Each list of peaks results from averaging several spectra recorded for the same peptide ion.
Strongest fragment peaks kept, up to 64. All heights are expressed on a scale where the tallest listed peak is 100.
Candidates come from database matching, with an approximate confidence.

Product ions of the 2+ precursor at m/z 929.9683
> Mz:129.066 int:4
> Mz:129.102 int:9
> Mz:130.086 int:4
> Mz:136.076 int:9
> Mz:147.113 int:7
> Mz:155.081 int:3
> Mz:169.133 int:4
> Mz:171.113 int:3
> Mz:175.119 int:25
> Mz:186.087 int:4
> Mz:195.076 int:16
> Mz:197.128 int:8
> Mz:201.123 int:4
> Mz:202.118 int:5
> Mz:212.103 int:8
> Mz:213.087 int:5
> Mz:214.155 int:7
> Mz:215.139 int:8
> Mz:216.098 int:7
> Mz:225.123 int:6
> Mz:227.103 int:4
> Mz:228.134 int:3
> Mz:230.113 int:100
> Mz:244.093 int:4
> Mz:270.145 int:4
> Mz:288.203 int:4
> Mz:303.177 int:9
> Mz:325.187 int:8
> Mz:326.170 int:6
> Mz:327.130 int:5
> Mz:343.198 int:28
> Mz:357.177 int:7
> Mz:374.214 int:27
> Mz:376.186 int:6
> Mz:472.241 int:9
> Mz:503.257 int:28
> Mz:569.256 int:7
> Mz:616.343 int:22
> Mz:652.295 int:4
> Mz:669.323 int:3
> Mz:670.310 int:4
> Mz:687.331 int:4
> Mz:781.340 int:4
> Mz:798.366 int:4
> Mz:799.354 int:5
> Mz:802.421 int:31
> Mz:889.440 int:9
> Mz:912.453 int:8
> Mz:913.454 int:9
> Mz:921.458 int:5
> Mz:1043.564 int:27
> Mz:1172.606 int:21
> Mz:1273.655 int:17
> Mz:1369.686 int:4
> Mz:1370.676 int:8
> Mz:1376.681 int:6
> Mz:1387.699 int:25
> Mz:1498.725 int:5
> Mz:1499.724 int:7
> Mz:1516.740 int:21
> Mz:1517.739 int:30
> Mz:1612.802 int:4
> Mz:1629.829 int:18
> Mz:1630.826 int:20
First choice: TQLENTEIQWLEAQR
Estimated probability: 0.99
Molecular formula: C80H127N23O28
Calculated monoisotopic mass: 1857.9221 Da
Protein: Glutathione/L-cysteine transport system ATP-binding/permease protein CydC (cydC, P23886)
Position in protein: 224-238
Species: Escherichia coli
Order not shown by the fragments: T1-Q2, I8-Q9
Assignments:
mz,ion
175.119,y1
303.177,y2
374.214,y3
503.257,y4
616.343,y5
802.421,y6
1043.564,y8
1172.606,y9
1273.655,y10
1387.699,y11
1516.740,y12
1629.829,y13
230.113,b2
343.198,b3
472.241,b4
687.331,b6
913.454,y7-NH3
1369.686,y11-H2O
1370.676,y11-NH3
1498.725,y12-H2O
1499.724,y12-NH3
1612.802,y13-NH3
212.103,b2-H2O
213.087,b2-NH3
325.187,b3-H2O
326.170,b3-NH3
569.256,b5-NH3
669.323,b6-H2O
670.310,b6-NH3
798.366,b7-H2O
799.354,b7-NH3
202.118,a2
921.458,parent-NH3^2+
216.098,internal-NT
244.093,internal-EN
357.177,internal-LEN
1517.739,y12 13C
1630.826,y13 13C

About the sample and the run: Source species: Escherichia coli. Fragmented by HCD.